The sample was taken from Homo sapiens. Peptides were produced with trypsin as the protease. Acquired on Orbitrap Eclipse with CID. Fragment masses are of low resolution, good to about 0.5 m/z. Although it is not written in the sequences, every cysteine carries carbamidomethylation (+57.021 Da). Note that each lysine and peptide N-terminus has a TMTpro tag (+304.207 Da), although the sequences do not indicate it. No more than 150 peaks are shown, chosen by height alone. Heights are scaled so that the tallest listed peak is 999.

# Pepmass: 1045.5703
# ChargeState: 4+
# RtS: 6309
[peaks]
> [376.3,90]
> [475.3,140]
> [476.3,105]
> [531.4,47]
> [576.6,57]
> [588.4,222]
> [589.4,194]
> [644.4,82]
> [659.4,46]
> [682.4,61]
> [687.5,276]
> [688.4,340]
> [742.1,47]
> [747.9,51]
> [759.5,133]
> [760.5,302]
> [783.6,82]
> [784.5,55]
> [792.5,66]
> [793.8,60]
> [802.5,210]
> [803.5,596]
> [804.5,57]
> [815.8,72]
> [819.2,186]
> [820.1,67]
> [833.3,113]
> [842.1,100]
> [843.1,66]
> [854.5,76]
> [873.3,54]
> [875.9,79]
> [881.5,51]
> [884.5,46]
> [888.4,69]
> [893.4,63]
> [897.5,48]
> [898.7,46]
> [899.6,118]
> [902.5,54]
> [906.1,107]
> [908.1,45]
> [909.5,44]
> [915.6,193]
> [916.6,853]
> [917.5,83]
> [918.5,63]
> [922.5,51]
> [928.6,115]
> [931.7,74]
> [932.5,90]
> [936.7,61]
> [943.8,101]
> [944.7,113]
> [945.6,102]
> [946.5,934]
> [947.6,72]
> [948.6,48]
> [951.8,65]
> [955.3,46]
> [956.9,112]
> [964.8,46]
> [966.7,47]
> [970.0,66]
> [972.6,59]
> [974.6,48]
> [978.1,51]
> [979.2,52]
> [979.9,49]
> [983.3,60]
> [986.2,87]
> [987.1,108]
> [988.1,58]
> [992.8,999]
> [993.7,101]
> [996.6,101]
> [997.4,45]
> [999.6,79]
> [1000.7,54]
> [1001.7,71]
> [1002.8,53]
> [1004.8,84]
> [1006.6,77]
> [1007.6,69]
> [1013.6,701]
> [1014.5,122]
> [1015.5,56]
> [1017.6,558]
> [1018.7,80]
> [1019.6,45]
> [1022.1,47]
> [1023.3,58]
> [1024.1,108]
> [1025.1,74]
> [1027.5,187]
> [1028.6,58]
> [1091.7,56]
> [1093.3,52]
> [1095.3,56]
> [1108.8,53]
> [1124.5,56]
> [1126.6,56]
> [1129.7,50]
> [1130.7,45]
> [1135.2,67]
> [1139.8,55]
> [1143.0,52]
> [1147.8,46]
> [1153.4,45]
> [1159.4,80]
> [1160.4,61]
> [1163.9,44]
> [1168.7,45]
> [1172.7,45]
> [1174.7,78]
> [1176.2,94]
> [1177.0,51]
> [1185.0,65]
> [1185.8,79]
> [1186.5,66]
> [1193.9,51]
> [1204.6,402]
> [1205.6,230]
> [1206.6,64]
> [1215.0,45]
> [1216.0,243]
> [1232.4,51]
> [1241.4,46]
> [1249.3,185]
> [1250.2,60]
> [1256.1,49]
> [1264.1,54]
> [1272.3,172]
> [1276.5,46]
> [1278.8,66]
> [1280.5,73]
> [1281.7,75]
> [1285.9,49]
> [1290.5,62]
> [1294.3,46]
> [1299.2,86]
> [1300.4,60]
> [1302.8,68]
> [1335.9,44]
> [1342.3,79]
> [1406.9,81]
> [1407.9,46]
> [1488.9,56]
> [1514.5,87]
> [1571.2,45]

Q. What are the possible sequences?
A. {"IASHYYITNDTVQTYNQLLKPTLSEIELFR": "high"}

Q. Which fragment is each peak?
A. y11^2+ (819.2); b12^2+ (842.1); y7 (893.4); b13^2+ (906.1); b14^2+ (956.9); b20^3+ (992.8); y8 (1006.6); y17-H2O^2+ (1176.2); y10 (1204.6); y10 isotope (1205.6); b18^2+ (1216.0); y18^2+ or b27^3+ (1249.3); b19^2+ (1272.3); y19^2+ (1299.2); y21^2+ (1406.9); y23^2+ (1514.5)

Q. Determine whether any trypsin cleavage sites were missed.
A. No site was missed.

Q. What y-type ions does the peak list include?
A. y7, y8, y10, y11, y19, y21 and y23.